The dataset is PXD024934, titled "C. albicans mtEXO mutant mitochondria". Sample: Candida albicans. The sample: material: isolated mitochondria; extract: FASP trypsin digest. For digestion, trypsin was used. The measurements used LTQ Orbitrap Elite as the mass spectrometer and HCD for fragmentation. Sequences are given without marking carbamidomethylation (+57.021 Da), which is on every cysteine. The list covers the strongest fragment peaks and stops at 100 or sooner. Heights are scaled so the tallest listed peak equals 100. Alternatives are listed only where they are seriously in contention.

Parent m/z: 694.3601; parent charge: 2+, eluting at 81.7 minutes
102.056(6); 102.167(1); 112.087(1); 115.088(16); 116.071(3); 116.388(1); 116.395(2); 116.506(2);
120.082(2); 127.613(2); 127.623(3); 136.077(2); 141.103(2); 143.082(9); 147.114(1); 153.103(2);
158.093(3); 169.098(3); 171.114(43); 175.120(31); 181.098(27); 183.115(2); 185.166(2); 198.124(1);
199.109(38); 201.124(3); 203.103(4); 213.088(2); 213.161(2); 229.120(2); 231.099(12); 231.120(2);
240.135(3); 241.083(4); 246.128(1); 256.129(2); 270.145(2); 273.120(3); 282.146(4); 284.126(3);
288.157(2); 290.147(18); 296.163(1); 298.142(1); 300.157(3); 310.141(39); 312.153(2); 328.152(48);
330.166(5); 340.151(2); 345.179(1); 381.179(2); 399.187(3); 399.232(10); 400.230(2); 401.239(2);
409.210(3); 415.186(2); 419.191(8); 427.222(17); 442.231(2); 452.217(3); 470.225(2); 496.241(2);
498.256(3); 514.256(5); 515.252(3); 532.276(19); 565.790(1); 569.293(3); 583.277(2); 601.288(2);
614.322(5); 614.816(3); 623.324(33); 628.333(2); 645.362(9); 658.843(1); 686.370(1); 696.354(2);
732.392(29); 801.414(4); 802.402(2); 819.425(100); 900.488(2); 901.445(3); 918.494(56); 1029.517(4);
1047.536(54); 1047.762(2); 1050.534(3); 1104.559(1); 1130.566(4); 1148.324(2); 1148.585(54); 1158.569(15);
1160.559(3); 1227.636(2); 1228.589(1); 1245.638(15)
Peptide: AAPTEVSSILEDR - high, 99%
PTMs: none; Elemental formula: C58H98N16O23; Calculated mass: 1386.6991 Da; Mass error: +4.7 ppm; Share of listed intensity explained: 87%; Bonds covered: 12 of 12; Residues whose order the peaks leave open: none
Peak assignments: 102.056 is immonium E; 112.087 is immonium R-NH3; 115.088 is a2; 141.103 is int(AP-CO); 143.082 is b2; 158.093 is y1-NH3; 169.098 is int(AP); 171.114 is int(PT-CO); 175.120 is y1; 181.098 is int(PT-H2O); 183.115 is int(SI-H2O); 199.109 is int(PT); 201.124 is int(SI); 203.103 is int(TE-CO); 213.088 is int(TE-H2O); 229.120 is int(EV); 231.099 is int(TE); 240.135 is b3; 270.145 is int(APT); 273.120 is y2-NH3; 288.157 is int(SSI); 290.147 is y2; 310.141 is int(PTE-H2O); 328.152 is int(PTE); 330.166 is int(TEV); 399.187 is int(APTE); 401.239 is int(SSIL); 419.191 is y3; 427.222 is int(PTEV); 442.231 is a5; 452.217 is b5-H2O; 470.225 is b5; 514.256 is int(PTEVS); 515.252 is y4-NH3; 532.276 is y4; 565.790 is y10-H2O^2+; 569.293 is b6; 601.288 is int(PTEVSS); 614.322 is y11-H2O^2+; 623.324 is y11^2+; 628.333 is y5-NH3; 645.362 is y5; 658.843 is y12^2+; 732.392 is y6; 801.414 is y7-H2O; 802.402 is y7-NH3; 819.425 is y7; 900.488 is y8-H2O; 918.494 is y8; 1029.517 is y9-H2O; 1047.536 is y9; 1130.566 is y10-H2O; 1148.585 is y10; 1227.636 is y11-H2O; 1245.638 is y11